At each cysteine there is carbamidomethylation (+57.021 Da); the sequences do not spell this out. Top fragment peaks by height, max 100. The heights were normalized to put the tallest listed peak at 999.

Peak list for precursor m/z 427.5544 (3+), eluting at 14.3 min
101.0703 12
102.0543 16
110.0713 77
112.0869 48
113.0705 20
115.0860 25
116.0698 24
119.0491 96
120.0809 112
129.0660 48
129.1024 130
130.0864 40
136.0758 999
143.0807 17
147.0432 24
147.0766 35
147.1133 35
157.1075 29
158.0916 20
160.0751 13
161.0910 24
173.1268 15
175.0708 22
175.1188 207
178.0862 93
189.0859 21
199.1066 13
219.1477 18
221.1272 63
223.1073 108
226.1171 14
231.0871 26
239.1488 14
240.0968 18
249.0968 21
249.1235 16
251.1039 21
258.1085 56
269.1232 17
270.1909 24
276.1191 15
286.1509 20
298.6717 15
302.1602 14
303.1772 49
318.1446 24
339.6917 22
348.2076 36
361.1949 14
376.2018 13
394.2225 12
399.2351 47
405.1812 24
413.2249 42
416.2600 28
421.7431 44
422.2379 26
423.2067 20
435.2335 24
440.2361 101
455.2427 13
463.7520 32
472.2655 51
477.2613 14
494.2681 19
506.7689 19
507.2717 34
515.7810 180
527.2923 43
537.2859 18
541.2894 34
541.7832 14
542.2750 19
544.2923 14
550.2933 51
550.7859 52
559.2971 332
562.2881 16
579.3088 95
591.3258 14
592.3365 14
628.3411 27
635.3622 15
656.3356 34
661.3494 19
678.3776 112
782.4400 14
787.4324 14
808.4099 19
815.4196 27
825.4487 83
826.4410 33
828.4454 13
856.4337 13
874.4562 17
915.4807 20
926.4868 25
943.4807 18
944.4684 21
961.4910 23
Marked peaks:
immonium Y: 136.08
y9++: 559.30
y1: 175.12
y8++: 515.78
immonium F: 120.08
y5-NH3: 678.38
a2: 223.11
y3: 440.24
y4-NH3: 579.31
y6-NH3: 825.45
immonium H: 110.07
internal TF-CO: 221.13
internal SST-H2O: 258.11
y9-NH3++: 550.79
y7++: 472.27
y9-H2O++: 550.29
y2: 303.18
immonium R-NH3: 112.09
y6++: 421.74
y6-NH3++: 413.22
y5++: 348.21
internal SS-CO: 147.08
y8-NH3++: 507.27
y7-NH3++: 463.75
y1-H2O: 157.11
y7-NH3: 926.49
internal ST-CO: 161.09
y5-NH3++: 339.69
internal SS: 175.07
internal ST: 189.09
b2: 251.10
y3-NH3: 423.21
y1-NH3: 158.09
y2-NH3: 286.15
internal TF: 249.12
internal SST: 276.12
y4++: 298.67
immonium Q: 101.07
Peptide matches:
- YSSTFVRHQR | 99%
Mods: none; Molecular formula: C56H85N19O16; Theoretical neutral mass: 1279.6422 Da; Intensity explained: 68%; Cleavages seen: 9 of 9

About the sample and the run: Sample conditions: run type: standard. The technique used to fragment the peptides was HCD. No biological sample was used; the peptides were synthesised.